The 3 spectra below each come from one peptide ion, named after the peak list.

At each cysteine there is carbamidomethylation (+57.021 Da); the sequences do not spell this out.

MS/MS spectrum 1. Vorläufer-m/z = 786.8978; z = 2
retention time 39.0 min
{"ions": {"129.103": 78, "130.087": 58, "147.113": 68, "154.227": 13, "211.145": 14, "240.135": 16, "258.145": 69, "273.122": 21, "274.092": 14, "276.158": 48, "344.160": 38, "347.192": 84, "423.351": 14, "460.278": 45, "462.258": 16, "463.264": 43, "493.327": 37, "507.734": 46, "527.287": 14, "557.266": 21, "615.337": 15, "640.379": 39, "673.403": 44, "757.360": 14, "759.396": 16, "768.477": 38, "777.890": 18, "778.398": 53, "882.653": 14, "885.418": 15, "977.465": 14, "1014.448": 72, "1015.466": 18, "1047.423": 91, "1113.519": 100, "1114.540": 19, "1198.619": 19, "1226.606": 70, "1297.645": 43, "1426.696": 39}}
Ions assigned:
y1+ +K 147.113
y2+ +E 276.158
y3+ +A 347.192
y4+ +L 460.278
y10++ 615.337
b6+ 757.360
b7+ +Q 885.418
b8+ +E 1014.448
b8++ 507.734
b9+ +V 1113.519
b9++ 557.266
b10+ +L 1226.606
b11+ +A 1297.645
b12+ +E 1426.696
y1-H2O+ 129.103
y1-NH3+ 130.087
y2-H2O+ 258.145
a10+ 1198.619
parent-H2O++ 777.890
parent-NH3++ 778.398
Proposed sequence: EVDRQEQEVLAEK
Estimated probability: 0.99

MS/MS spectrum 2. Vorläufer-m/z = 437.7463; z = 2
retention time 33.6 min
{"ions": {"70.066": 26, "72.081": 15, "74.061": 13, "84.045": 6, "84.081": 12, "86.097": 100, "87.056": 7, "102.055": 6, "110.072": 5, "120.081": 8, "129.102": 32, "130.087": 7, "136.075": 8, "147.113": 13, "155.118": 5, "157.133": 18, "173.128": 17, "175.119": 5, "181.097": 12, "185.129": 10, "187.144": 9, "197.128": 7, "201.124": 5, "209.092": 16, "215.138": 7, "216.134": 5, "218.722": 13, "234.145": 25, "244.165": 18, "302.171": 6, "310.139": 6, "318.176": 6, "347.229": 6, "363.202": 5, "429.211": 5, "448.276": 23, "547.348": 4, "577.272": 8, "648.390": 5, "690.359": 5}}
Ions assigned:
y1+ +K 147.113
y2+ +S 234.145
y3+ +I 347.229
y4+ +T 448.276
y5+ +V 547.348
y6+ +T 648.390
y1-H2O+ 129.102
y1-NH3+ 130.087
y2-H2O+ 216.134
b2-H2O+ 209.092
b3-H2O+ 310.139
a1+ 102.055
TV-CO internal 173.128
TI-CO internal 187.144
TI-H2O internal 197.128
TV internal 201.124
TI internal 215.138
TVT internal 302.171
imm P 70.066
imm V 72.081
imm T 74.061
imm E-H2O 84.045
imm K-NH3 84.081
imm L/I 86.097
Proposed sequence: EPTVTISK
Estimated probability: 0.90
Close rivals: IAIMQNGK [0.05]
Another sequence also explains some of the peaks.

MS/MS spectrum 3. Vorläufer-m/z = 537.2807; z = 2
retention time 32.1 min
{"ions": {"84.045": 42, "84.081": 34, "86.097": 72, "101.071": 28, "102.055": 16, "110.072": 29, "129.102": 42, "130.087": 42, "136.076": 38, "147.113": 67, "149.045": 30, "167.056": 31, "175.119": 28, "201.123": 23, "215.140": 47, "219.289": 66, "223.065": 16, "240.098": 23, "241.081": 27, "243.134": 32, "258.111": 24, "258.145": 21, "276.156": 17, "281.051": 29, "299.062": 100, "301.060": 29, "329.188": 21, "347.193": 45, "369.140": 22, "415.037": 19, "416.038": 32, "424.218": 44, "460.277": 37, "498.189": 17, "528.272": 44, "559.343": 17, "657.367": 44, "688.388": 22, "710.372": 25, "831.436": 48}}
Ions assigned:
y1+ +K 147.113
y2+ +E 276.156
y3+ +A 347.193
y4+ +L 460.277
y5+ +V 559.343
y6+ +E 688.388
b2+ +QE 258.111
y1-H2O+ 129.102
y1-NH3+ 130.087
y2-H2O+ 258.145
b2-H2O+ 240.098
b2-NH3+ 241.081
b3-NH3+ 369.140
a1+ 101.071
parent-H2O++ 528.272
imm E-H2O 84.045
imm K-NH3 84.081
imm L/I 86.097
imm E 102.055
Proposed sequence: QEQEVLAEK
Estimated probability: 0.90

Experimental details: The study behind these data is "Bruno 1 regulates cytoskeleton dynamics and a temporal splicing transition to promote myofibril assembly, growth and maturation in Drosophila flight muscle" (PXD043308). Sample organism: Drosophila melanogaster. enzyme=trypsin. Instrument used: Q Exactive HF. Fragmentation used: HCD.